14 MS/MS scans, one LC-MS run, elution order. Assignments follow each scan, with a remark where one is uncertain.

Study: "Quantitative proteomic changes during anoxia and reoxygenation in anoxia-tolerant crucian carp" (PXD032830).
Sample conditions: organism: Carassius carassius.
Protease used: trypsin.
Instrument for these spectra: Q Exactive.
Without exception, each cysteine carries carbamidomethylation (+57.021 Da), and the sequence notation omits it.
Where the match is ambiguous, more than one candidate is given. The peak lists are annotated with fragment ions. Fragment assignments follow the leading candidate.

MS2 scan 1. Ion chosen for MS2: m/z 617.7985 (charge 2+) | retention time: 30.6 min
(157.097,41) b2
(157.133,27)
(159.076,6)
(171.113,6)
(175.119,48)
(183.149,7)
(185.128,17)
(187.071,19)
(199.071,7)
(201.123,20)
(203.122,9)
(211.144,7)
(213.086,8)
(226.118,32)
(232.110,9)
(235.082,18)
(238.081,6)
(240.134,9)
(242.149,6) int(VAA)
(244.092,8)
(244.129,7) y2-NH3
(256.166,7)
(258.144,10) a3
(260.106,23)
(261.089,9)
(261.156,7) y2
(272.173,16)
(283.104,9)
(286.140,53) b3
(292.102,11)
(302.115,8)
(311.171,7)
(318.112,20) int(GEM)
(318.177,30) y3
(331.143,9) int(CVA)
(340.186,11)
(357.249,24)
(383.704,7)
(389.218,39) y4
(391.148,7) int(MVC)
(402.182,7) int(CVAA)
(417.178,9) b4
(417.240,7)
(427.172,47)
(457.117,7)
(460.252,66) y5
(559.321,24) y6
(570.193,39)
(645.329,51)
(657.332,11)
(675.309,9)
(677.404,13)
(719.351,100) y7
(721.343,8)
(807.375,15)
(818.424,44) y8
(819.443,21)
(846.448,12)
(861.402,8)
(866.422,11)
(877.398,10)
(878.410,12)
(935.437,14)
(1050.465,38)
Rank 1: VGEMVCVAAGNK
Probability correct: 0.99
Not ruled out: -
Precursor mass error: -1.7 ppm

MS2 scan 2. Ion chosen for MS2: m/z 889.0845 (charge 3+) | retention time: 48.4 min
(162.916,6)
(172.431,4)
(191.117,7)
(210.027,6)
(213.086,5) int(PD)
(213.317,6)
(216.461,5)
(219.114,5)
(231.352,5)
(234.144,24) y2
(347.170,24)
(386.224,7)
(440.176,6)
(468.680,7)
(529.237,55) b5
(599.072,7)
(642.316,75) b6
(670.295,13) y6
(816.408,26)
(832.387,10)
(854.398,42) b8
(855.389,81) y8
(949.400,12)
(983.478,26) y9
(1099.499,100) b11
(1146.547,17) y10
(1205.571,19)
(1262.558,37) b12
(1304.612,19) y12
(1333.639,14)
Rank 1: AGREDIPDTSGYVSAYKGQGSYESK
Probability correct: 0.90
Not ruled out: -
Precursor mass error: +0.5 ppm

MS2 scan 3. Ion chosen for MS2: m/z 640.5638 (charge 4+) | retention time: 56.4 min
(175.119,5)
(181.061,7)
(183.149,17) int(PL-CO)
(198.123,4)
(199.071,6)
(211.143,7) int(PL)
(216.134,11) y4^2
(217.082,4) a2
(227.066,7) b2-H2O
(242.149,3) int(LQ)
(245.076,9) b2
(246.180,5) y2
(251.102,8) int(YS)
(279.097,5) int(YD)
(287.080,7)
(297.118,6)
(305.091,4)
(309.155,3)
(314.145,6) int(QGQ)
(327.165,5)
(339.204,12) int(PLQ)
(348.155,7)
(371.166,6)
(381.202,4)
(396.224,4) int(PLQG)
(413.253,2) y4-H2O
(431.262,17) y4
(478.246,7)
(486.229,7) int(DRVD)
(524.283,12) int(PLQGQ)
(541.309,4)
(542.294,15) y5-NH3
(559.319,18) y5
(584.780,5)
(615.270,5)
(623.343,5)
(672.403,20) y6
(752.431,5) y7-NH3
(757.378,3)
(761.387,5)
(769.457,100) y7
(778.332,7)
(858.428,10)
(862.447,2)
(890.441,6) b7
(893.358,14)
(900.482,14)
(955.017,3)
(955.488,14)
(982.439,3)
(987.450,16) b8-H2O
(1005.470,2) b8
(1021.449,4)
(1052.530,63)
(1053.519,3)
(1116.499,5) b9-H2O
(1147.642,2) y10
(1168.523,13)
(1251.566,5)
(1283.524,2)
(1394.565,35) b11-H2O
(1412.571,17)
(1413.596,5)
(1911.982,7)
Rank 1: EDFKDRVDEYDYSKPLQGQVK
Probability correct: 0.90
Not ruled out: -
Precursor mass error: -1.1 ppm

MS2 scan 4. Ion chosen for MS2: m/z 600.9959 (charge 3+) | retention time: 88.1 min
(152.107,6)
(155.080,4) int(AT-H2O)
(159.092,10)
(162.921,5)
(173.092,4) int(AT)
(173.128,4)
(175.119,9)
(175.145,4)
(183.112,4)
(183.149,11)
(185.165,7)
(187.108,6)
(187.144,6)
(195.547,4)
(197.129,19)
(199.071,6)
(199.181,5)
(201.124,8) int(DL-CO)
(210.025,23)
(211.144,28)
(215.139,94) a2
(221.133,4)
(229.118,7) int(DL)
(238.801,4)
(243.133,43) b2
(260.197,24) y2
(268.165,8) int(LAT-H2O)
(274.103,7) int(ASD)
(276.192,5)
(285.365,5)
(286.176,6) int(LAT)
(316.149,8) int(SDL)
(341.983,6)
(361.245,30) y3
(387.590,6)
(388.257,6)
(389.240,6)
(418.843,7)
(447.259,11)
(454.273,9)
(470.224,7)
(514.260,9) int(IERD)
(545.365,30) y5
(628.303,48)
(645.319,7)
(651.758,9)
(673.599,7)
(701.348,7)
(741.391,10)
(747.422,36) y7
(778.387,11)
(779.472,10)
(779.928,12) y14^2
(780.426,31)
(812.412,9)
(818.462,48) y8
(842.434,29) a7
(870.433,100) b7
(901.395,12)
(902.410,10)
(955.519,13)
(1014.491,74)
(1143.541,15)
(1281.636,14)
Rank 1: LEIERDNLASDLATLK
Probability correct: 0.90
Not ruled out: -
Precursor mass error: +1.7 ppm

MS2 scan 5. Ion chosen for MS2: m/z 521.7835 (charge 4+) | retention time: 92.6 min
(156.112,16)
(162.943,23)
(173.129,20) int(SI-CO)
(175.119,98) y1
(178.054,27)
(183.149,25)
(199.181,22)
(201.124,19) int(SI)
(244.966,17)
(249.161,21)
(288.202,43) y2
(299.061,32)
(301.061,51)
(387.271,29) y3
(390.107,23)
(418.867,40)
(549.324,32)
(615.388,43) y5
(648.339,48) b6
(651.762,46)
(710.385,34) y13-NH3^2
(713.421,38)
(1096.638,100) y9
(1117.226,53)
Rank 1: GSIKDFPGADPLRDVEVLR
Probability correct: 0.90
Not ruled out: -
Precursor mass error: -0.6 ppm

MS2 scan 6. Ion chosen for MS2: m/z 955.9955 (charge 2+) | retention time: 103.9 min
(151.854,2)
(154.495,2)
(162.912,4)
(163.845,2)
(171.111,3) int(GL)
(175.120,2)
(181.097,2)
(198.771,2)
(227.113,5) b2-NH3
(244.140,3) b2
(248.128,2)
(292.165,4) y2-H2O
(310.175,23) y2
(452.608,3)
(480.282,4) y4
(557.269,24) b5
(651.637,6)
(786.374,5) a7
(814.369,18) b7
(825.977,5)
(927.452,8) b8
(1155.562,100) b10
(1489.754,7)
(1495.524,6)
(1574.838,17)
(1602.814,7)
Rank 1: SRPTDQELLDLYGLYK
Probability correct: 0.90
Not ruled out: -
Precursor mass error: -1.1 ppm

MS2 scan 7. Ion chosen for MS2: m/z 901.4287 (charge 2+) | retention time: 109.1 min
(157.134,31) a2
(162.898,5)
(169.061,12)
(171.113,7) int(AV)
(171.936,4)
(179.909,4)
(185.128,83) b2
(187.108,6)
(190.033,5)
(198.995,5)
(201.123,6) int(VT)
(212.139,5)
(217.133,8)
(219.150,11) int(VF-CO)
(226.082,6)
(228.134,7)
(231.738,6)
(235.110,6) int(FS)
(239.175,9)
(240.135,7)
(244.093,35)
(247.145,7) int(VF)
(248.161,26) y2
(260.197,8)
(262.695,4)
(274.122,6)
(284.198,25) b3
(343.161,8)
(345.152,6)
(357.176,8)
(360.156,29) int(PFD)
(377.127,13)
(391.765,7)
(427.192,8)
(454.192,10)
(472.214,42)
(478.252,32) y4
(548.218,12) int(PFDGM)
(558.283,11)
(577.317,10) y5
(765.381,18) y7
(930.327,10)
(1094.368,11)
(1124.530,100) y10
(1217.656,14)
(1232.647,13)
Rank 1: IAVFSCPFDGMVTETK
Probability correct: 0.90
Not ruled out: -
Precursor mass error: +0.1 ppm

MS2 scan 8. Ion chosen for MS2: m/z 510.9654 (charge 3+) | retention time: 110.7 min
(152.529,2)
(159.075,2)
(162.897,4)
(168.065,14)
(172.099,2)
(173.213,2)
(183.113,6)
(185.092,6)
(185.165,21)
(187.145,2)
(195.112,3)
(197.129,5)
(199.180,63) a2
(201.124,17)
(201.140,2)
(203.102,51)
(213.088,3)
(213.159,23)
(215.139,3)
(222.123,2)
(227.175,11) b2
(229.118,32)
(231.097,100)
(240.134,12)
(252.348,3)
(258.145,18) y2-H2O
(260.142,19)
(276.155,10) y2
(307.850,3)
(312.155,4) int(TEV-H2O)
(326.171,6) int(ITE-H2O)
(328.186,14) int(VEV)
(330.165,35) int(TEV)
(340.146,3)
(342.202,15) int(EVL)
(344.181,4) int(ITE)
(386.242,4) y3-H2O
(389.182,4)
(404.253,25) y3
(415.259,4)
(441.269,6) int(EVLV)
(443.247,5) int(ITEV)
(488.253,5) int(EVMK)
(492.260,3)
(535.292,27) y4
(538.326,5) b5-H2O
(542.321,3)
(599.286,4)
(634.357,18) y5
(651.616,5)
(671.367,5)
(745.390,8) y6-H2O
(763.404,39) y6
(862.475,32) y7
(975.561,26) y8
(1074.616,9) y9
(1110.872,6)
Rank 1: LITEVLVEVMKEK
Probability correct: 0.99
Not ruled out: -
Precursor mass error: +0.3 ppm

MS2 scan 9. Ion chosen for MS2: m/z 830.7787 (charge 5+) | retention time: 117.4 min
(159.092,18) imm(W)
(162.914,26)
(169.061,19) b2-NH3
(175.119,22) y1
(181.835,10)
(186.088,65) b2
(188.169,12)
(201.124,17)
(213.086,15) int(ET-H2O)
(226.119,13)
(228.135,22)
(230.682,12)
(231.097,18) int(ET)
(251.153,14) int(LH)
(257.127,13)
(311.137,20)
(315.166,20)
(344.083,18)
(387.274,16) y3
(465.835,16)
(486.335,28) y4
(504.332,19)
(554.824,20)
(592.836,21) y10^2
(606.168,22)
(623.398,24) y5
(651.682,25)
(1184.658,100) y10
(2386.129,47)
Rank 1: GQETEMENCETFVAEGDWKEHDIETPYGMLHVVIR
Probability correct: 0.60
Not ruled out: anything else (0.40)

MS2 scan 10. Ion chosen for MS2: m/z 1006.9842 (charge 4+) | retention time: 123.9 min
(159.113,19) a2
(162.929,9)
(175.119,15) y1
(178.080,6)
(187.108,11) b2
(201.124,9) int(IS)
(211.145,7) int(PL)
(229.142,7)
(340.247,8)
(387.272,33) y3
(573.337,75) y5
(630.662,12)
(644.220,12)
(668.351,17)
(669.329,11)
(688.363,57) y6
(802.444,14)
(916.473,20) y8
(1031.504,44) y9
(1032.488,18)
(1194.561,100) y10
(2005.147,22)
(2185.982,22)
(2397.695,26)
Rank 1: SVISYKTDEKPLFSTDTVASSENMSIYDDIDADVLR
Probability correct: 0.60
Not ruled out: anything else (0.40)

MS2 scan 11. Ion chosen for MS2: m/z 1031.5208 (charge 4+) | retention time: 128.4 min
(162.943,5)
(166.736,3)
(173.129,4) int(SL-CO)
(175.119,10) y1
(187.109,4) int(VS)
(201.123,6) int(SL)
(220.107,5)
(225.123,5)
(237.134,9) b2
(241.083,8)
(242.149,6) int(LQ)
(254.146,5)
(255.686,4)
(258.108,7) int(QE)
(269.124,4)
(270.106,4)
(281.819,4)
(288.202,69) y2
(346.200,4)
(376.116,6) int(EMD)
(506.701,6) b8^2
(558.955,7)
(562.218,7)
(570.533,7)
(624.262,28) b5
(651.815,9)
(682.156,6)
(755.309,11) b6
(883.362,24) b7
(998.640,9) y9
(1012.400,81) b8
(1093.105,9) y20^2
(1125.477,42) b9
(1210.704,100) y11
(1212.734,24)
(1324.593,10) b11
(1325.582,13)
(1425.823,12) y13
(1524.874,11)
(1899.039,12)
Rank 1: VHEEEMQELQASLQASQVSVEMDVSKPDLAVALKDIR
Probability correct: 0.90
Not ruled out: -
Precursor mass error: -1.7 ppm

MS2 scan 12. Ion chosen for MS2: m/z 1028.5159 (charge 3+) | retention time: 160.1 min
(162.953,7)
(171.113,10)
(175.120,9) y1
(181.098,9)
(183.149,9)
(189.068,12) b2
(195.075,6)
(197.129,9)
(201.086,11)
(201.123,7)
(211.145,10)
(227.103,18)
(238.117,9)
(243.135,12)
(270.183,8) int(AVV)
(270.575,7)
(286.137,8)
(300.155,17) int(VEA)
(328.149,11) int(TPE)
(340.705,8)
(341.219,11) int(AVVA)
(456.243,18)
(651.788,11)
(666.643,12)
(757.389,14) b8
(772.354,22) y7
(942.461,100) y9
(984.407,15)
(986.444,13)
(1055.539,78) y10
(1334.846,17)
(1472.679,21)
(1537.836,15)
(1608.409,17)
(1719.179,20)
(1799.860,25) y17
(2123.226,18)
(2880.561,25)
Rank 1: MGVEAVVALLEATPETSACVIGLSGNHAMR
Probability correct: 0.60
Not ruled out: anything else (0.40)

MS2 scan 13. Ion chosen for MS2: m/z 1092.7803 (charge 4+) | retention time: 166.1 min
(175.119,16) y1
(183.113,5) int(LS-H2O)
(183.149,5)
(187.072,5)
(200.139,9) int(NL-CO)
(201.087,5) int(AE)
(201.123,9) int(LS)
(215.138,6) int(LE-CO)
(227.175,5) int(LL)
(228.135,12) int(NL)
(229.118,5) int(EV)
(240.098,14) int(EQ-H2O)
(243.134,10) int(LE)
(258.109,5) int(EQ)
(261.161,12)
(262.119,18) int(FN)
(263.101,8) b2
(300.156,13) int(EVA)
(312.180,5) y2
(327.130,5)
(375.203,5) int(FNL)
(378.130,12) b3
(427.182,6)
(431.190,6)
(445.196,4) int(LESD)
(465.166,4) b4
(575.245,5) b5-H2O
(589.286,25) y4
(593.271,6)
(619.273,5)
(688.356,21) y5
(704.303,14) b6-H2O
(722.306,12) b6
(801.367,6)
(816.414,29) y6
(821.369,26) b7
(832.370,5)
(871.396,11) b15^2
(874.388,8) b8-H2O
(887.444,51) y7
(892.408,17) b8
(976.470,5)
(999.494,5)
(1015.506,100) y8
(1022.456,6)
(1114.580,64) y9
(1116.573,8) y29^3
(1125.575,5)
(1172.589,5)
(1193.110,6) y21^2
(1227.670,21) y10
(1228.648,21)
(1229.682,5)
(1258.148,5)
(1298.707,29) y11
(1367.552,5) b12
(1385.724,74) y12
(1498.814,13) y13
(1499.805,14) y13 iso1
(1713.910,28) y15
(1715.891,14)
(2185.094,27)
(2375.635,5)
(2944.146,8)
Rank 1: FDDSKEVAEQSMFNLLESDIEQVSQLSALVQAQVNYHR
Probability correct: 0.99
Not ruled out: -
Precursor mass error: -2.2 ppm

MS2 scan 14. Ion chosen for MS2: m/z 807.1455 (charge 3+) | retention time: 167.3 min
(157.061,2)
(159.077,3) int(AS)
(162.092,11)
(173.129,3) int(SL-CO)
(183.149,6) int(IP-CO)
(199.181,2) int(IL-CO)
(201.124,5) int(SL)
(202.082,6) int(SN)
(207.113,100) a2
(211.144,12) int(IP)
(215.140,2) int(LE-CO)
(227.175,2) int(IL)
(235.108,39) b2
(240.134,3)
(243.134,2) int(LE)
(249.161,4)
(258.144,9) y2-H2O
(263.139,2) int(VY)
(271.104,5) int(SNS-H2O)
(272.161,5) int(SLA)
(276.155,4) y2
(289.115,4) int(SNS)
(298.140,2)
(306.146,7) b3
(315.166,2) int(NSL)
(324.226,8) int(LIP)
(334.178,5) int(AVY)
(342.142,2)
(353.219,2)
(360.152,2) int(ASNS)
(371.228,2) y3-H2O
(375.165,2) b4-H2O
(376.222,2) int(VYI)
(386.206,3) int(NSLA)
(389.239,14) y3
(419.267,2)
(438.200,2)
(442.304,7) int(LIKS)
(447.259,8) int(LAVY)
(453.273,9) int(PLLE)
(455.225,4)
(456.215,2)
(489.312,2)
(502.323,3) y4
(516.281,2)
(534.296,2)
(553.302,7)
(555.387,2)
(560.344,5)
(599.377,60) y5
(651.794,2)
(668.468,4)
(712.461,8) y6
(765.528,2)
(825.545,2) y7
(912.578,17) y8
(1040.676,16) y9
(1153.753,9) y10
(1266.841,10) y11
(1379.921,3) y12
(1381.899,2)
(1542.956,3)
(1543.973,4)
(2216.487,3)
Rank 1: SFASNSLAVYILIKSLIPLLEK
Probability correct: 0.99
Not ruled out: -
Precursor mass error: +0.4 ppm